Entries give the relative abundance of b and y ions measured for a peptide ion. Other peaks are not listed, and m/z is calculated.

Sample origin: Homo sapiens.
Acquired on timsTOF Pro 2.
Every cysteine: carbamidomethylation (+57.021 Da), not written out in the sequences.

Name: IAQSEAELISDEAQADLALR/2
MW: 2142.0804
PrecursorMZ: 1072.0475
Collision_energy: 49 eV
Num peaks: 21
288.203 558 y2
359.240 705 y3
529.262 206 b5
587.351 771 y5
600.299 632 b6
658.388 448 y6
729.341 470 b7
786.447 999 y7
842.425 397 b8
857.484 198 y8
955.509 786 b9
986.527 73 y9
1042.542 345 b10
1101.553 250 y10
1157.568 206 b11
1188.585 264 y11
1301.670 367 y12
1357.648 602 b13
1414.754 500 y13
1543.796 88 y14
1614.833 279 y15